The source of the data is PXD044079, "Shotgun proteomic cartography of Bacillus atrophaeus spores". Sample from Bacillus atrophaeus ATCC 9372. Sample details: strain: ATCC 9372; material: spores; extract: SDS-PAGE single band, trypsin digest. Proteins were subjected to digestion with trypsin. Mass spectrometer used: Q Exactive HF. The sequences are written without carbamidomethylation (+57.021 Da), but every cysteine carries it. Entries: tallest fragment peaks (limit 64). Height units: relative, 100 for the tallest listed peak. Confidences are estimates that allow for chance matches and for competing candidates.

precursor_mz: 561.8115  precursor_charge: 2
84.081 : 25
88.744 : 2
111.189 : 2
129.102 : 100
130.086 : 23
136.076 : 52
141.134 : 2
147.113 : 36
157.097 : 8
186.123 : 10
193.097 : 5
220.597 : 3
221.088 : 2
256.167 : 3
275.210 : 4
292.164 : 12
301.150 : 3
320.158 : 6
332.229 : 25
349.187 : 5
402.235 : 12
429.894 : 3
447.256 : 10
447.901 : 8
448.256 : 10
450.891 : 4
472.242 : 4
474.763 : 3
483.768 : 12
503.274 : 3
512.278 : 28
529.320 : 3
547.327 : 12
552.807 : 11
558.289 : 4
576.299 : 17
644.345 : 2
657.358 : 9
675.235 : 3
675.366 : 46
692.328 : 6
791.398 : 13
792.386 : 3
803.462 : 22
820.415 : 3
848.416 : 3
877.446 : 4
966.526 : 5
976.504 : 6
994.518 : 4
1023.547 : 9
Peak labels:
147.113,y(1) +K
275.210,y(2) +K
332.229,y(3) +G
447.256,y(4) +D
576.299,y(5) +E
675.366,y(6) +V
803.462,y(7) +K
402.235,y(7) 2+
966.526,y(8) +Y
483.768,y(8) 2+
1023.547,y(9) +G
512.278,y(9) 2+
157.097,b(2) +VG
320.158,b(3) +Y
448.256,b(4) +K
547.327,b(5) +V
791.398,b(7) +ED
848.416,b(8) +G
976.504,b(9) +K
130.086,y(1)-NH3
558.289,y(5)-H2O
657.358,y(6)-H2O
474.763,y(8)-H2O 2+
503.274,y(9)-H2O 2+
129.102,a(2)
292.164,a(3)
552.807,parent-H2O 2+
186.123,int(GK)
301.150,int(DGK)
349.187,int(GYK)
472.242,int(KVED)
84.081,Imm-K-NH3
136.076,Imm-Y
First choice: VGYKVEDGKK
Posterior probability: 99%
Modifications: none | Elemental formula: C50H83N13O16 | Theoretical neutral mass: 1121.6081 Da | Error: +0.3 ppm | Bond coverage: 9 of 9 | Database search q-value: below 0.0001 | Protein: Large ribosomal subunit protein uL24 (rplX, A0ABM5M3N0) | Position in protein: 81-90 | Protein's organism: Bacillus atrophaeus | Observed mass: 1121.608 Da | Stretches of unproven order: none